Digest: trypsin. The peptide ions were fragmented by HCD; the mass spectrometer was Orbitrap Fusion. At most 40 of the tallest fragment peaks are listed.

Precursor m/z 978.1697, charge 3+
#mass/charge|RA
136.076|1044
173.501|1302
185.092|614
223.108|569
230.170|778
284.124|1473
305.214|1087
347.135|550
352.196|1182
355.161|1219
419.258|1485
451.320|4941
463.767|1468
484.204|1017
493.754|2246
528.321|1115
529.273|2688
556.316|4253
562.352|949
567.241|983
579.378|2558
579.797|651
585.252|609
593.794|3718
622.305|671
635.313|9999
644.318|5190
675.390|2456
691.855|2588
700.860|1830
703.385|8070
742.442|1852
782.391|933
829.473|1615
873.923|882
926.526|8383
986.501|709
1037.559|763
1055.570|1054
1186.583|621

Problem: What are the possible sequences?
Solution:
  [TMTpro]-NHFPGEAETLYNSLEPSYQK[TMTpro]	99%

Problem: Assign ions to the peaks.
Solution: imm(Y) (136.076), int PS (185.092), int PGE (284.124), cleaved tag (305.214), b3++ (352.196), int PGEA (355.161), b1 (419.258), y1 (451.320), y5++ (463.767), int PGEAE (484.204), b6++ (493.754), a2 (528.321), b7++ (529.273), b2 (556.316), y2-NH3 (562.352), y2 (579.378), int PGEAET (585.252), b8++ (593.794), b9-H2O++ (635.313), b9++ (644.318), a3 (675.390), b10-H2O++ (691.855), b10++ (700.860), b3 (703.385), y3 (742.442), b11++ (782.391), y4 (829.473), b13-H2O++ (873.923), y5 (926.526), b6 (986.501), y6-H2O (1037.559), y6 (1055.570), b8 (1186.583)

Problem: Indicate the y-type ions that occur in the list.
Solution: y1, y2, y3, y4, y5 and y6.